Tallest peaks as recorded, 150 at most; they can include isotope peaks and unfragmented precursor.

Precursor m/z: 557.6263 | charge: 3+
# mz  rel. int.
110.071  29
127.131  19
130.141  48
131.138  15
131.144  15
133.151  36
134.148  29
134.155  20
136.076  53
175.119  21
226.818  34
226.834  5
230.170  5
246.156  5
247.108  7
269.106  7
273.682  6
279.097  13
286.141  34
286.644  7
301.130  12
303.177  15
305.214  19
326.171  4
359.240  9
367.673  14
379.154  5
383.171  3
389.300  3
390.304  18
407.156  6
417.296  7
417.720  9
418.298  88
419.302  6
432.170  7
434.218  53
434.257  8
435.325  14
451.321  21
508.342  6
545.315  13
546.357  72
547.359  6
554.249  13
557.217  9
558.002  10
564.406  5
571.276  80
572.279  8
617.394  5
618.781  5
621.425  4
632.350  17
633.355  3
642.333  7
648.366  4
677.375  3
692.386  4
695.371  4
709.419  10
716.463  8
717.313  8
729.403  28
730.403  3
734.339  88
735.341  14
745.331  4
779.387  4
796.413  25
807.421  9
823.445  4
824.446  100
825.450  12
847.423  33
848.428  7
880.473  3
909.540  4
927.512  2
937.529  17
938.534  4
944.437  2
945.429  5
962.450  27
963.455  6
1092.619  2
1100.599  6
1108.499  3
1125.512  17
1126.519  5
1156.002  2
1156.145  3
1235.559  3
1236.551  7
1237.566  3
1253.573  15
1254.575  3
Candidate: [TMTpro]-IQYDIYHMQR
Match confidence: confident, 99%
Modified residues: a TMTpro tag on the N-terminus
Molecular formula: C69[13C]7H116N18[15N]2O20S
Theoretical neutral mass: 1669.8571 Da
Cleavages seen: 9 of 9
Neutral mass: 1669.857 Da
Peaks accounted for:
m/z 110.071: imm. H
m/z 127.131: tag reporter
m/z 130.141: tag reporter
m/z 131.138: tag reporter
m/z 131.144: tag reporter
m/z 133.151: tag reporter
m/z 134.148: tag reporter
m/z 134.155: tag reporter
m/z 136.076: imm. Y
m/z 175.119: y1
m/z 269.106: int HM
m/z 279.097: int YD
m/z 286.141: y4++
m/z 286.644: y4++ M+1
m/z 301.130: int YH
m/z 303.177: y2
m/z 305.214: tag ion
m/z 367.673: y5++
m/z 390.304: a1
m/z 407.156: int QYD
m/z 418.298: b1
m/z 419.302: b1 M+1
m/z 432.170: int YHM
m/z 434.218: y3
m/z 546.357: b2
m/z 547.359: b2 M+1
m/z 554.249: y4-NH3
m/z 571.276: y4
m/z 572.279: y4 M+1
m/z 618.781: y9-NH3++
m/z 692.386: b3-NH3
m/z 709.419: b3
m/z 717.313: y5-NH3
m/z 734.339: y5
m/z 735.341: y5 M+1
m/z 807.421: b4-NH3
m/z 824.446: b4
m/z 825.450: b4 M+1
m/z 847.423: y6
m/z 848.428: y6 M+1
m/z 909.540: a5
m/z 937.529: b5
m/z 938.534: b5 M+1
m/z 944.437: y7-H2O
m/z 945.429: y7-NH3
m/z 962.450: y7
m/z 963.455: y7 M+1
m/z 1100.599: b6
m/z 1125.512: y8
m/z 1126.519: y8 M+1
m/z 1235.559: y9-H2O
m/z 1236.551: y9-NH3
m/z 1253.573: y9
m/z 1254.575: y9 M+1

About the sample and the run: The sample was digested using trypsin. Instrument = Orbitrap Fusion Lumos.